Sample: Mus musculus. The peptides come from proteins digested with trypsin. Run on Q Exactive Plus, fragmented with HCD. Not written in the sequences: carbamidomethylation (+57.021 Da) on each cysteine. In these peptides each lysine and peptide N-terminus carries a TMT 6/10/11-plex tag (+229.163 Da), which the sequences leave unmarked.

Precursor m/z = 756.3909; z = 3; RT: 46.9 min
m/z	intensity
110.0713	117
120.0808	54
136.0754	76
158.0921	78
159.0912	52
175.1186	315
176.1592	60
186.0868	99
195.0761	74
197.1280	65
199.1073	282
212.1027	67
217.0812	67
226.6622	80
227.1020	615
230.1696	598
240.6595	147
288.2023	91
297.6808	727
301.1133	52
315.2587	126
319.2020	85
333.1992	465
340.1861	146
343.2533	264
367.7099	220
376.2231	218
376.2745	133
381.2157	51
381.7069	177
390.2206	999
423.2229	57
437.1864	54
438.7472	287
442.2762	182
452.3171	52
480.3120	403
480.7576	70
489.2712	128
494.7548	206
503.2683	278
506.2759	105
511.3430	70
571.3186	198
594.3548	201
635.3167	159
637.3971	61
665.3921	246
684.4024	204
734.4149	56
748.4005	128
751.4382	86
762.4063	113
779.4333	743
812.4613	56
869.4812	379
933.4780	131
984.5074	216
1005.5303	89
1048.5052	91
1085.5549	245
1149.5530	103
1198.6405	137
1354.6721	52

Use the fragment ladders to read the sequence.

At charge 3+, a precursor m/z of 756.3909 gives a neutral mass of 2266.151 Da.

y ladder, read from the C-terminal end, beginning with water plus a proton (19.018):
y1 175.1186: +156.1008 = R
y2 288.2023: +113.0837 = L/I
y4 506.2759: +218.0736 = possibly A + M(+15.99), or M + S (order not shown)
y5 635.3167: +129.0408 = a gap consistent with E
y6 748.4005: +113.0838 = L/I
y8 933.4780: +185.0775 = possibly A + N, or G + Q (order not shown)
y9 1048.5052: +115.0272 = D
y10 1149.5530: +101.0478 = T
From the end of the y ladder to the whole peptide (MH+): 1117.61 = an unassigned stretch

b ladder from the N-terminus, baseline proton = 1.007:
b1 343.2533: +342.2460 = L/I with the terminal +229.16
b2 480.3120: +137.0587 = H
b3 594.3548: +114.0428 = N
b4 665.3921: +71.0373 = A
b5 779.4333: +114.0412 = N
b7 1005.5303: +226.0970 = possibly E + P (order not shown)

The complement of y 1149.5530 lies 113.08 from b 1005.5303: L/I

The steps fix LHNAN[226.0970]LTD[185.0775]L[129.0408][218.0736]LR, where a mass stands for residues that they leave open. Each L may be isoleucine.

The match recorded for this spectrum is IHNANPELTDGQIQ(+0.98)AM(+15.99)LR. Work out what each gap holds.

226.0970 = PE (calculated 226.095)
185.0775 = GQ (calculated 185.080)
129.0408 = Q(+0.98) (calculated 129.043)
218.0736 = AM(+15.99) (calculated 218.073)
Calculated mass 2266.158 Da; observed 2266.151 Da.

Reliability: 0.99
Peak labels: 110.0713 -> imm(H), 158.0921 -> y1-17, 175.1186 -> y1, 186.0868 -> int NA, 199.1073 -> int PE-28, 212.1027 -> int NP, 217.0812 -> int TD, 227.1020 -> int PE, 230.1696 -> tag ion, 240.6595 -> b2^2, 288.2023 -> y2, 297.6808 -> b3^2, 301.1133 -> int DGQ, 315.2587 -> a1, 333.1992 -> b4^2, 340.1861 -> int PEL, 343.2533 -> b1, 381.2157 -> b5-18^2, 381.7069 -> b5-17^2, 390.2206 -> b5^2, 437.1864 -> int HNAN, 438.7472 -> b6^2, 442.2762 -> y4-64, 452.3171 -> a2, 480.3120 -> b2, 494.7548 -> b7-17^2, 503.2683 -> b7^2, 506.2759 -> y4, 571.3186 -> y5-64, 594.3548 -> b3, 635.3167 -> y5, 637.3971 -> a4, 665.3921 -> b4, 684.4024 -> y6-64, 748.4005 -> y6, 751.4382 -> a5, 762.4063 -> b5-17, 779.4333 -> b5, 812.4613 -> y7-64, 869.4812 -> y8-64, 933.4780 -> y8, 984.5074 -> y9-64, 1005.5303 -> b7, 1048.5052 -> y9, 1085.5549 -> y10-64, 1149.5530 -> y10, 1198.6405 -> y11-64